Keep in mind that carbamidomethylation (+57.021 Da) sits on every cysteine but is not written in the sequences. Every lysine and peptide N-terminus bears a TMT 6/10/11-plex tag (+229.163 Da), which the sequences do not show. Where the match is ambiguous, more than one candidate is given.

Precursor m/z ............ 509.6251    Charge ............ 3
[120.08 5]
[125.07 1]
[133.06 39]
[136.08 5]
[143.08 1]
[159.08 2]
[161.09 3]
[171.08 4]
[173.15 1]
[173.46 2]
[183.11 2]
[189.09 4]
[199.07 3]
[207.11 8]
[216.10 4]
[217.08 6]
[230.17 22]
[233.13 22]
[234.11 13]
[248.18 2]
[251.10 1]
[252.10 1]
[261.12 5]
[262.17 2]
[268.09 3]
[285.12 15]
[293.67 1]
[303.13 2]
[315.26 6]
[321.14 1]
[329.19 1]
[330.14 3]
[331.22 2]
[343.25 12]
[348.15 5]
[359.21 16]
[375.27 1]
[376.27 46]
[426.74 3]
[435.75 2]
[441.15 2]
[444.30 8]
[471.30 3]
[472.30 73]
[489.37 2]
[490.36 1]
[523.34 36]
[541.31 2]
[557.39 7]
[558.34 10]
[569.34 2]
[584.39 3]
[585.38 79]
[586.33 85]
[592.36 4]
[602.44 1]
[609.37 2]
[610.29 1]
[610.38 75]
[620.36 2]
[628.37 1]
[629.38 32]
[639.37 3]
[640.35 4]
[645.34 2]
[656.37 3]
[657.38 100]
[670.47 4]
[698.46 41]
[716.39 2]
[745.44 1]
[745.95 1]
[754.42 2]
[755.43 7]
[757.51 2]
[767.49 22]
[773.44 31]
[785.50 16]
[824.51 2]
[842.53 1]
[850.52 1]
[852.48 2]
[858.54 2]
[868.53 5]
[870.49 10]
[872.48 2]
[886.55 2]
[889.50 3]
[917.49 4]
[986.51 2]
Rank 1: IENAPYSFK
Match confidence: confident
Mods: only the fixed ones
Chemical formula: C66[13C]8H113N13[15N]2O19
Explained intensity: 64%
Backbone bonds with an ion: 8 of 8
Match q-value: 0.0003
Residues whose order the peaks leave open: none
Assignments:
m/z 120.08: imm F
m/z 136.08: imm Y
m/z 230.17: cleaved tag
m/z 233.13: internal PY-CO
m/z 251.10: internal YS
m/z 261.12: internal PY
m/z 262.17: y2^2
m/z 315.26: a1
m/z 330.14: internal PYS-H2O
m/z 343.25: b1
m/z 348.15: internal PYS
m/z 376.27: y1
m/z 426.74: y5-H2O^2
m/z 435.75: y5^2
m/z 444.30: a2
m/z 472.30: b2
m/z 523.34: y2
m/z 558.34: a3
m/z 586.33: b3
m/z 592.36: y3-H2O
m/z 610.38: y3
m/z 629.38: a4
m/z 639.37: b4-H2O
m/z 640.35: b4-NH3
m/z 657.38: b4
m/z 754.42: b5
m/z 755.43: y4-H2O
m/z 773.44: y4
m/z 852.48: y5-H2O
m/z 870.49: y5
m/z 917.49: b6
m/z 986.51: b7-H2O

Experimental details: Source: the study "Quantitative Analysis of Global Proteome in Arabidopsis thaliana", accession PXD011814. The sample was taken from Arabidopsis thaliana. Conditions of this sample: material: seedling. Digestion: trypsin. Note that the data were acquired on Q Exactive with HCD fragmentation.